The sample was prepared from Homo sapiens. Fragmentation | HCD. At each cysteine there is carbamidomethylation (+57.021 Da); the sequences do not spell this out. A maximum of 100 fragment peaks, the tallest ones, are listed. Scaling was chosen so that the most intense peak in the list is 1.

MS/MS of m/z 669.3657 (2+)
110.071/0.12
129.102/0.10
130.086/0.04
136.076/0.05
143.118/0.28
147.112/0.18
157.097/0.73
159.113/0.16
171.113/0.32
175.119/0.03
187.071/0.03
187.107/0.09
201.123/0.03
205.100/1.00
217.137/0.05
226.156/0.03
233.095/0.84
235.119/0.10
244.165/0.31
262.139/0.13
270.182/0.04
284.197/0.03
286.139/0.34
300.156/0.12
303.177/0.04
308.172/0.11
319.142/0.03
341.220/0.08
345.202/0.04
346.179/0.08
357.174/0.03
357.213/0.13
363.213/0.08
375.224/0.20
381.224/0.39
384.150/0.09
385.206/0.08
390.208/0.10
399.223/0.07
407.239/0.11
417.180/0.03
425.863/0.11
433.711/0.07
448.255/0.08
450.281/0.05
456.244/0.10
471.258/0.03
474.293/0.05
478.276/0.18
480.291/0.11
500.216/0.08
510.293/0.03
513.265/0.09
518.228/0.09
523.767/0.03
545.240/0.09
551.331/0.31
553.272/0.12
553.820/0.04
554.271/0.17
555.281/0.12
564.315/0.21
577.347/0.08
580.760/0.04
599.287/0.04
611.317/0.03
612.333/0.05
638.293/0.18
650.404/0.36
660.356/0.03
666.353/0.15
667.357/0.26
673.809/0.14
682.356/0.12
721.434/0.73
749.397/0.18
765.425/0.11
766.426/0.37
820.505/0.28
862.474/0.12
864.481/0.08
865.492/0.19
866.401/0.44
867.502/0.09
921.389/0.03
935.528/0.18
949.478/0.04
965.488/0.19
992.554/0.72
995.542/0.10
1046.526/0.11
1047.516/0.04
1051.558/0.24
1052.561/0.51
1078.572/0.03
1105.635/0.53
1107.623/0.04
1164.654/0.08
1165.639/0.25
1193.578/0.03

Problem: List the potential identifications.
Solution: TMLGDVAVAVHPK
How sure: 99%
Close rivals: nothing close

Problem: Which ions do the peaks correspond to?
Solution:
m/z 147.112: y1
m/z 244.165: y2
m/z 381.224: y3
m/z 480.291: y4
m/z 551.331: y5
m/z 650.404: y6
m/z 721.434: y7
m/z 820.505: y8
m/z 935.528: y9
m/z 992.554: y10
m/z 1105.635: y11
m/z 233.095: b2
m/z 346.179: b3
m/z 518.228: b5
m/z 129.102: y1-18
m/z 130.086: y1-17
m/z 226.156: y2-18
m/z 363.213: y3-18
m/z 500.216: b5-18
m/z 599.287: b6-18
m/z 205.100: a2
m/z 660.356: parent-18(2+)
m/z 270.182: internal VAV
m/z 286.139: internal LGD
m/z 308.172: internal AVH
m/z 341.220: internal VAVA
m/z 385.206: internal LGDV
m/z 407.239: internal VAVH
m/z 417.180: internal MLGD
m/z 110.071: Imm-H

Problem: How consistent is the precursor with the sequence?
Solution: The error is -0.3 ppm, given a calculated m/z of 669.3659.

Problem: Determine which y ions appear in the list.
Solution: y1, y2, y3, y4, y5, y6, y7, y8, y9, y10 and y11.

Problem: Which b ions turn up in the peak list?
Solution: b2, b3 and b5.

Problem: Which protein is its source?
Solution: Valine--tRNA ligase (VARS1, P26640), residues 540 to 552.